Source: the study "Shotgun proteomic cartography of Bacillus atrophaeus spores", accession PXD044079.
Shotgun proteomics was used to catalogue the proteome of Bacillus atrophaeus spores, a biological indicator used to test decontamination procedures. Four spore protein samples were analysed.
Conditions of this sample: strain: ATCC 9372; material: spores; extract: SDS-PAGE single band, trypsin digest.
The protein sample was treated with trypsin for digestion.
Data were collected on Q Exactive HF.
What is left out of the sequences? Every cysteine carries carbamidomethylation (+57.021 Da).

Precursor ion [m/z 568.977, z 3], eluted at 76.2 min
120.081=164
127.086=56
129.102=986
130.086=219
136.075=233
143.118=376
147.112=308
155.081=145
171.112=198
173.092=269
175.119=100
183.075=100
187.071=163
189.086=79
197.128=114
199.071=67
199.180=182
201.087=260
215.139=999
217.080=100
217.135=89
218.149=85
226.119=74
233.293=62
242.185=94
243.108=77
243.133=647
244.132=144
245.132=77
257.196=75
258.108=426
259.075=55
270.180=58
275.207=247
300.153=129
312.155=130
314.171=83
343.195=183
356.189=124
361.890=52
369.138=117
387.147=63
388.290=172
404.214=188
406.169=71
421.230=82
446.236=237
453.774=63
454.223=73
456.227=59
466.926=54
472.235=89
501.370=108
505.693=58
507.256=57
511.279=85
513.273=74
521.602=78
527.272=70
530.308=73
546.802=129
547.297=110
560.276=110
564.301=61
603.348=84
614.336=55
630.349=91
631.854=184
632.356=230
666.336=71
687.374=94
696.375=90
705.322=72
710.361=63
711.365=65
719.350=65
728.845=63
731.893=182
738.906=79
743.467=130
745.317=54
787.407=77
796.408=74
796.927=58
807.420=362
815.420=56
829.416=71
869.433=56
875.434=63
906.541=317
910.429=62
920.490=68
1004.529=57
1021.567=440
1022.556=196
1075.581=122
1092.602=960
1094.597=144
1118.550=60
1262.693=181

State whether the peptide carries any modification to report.
No.

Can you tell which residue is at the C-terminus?
Lysine, written K.

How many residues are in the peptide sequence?
It contains 15 residues.

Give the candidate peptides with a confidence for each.
IEAEGIADYNQIIKK, probability 0.99

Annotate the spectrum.
a2 215.139; y1-18 129.102; y9 1092.602; b2 243.133; y8 1021.567; AEG internal 258.108; GI-28 internal 143.118; y7 906.541; y1 147.112; EA-28 internal 173.092; EA internal 201.087; y2 275.207; Y immonium 136.075; y11^2 isotope 632.356; y1-17 130.086; GI internal 171.112; y11^2 631.854; y13^2 731.893; y11 1262.693; y3 388.290; EG internal 187.071; y6 743.467; EGI internal 300.153; y9^2 546.802; NQI internal 356.189; y9-17 1075.581; y4 501.370; EA-18 internal 183.075; y12-18^2 687.374; IK internal 242.185; y12^2 696.375; y8^2 511.279; y10^2 603.348; b3 314.171; NQ internal 243.108; y14-18^2 787.407; y2-18 257.196; y14^2 796.408; YNQ internal 406.169; b7-18 666.336; EAEG internal 387.147; y7^2 453.774; y8-17 1004.529

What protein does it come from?
Band 7 domain-containing protein (BATR1942_06930, A0ABM5LX77), residues 223 to 237.

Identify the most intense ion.
The peak at m/z 215.139 is the ion a2, which here means the first 2 residues (IE), charge 1+, minus CO.

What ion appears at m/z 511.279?
The ion y8^2 accounts for m/z 511.279: the last 8 residues (DYNQIIKK), charge 2+.

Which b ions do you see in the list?
b2 and b3.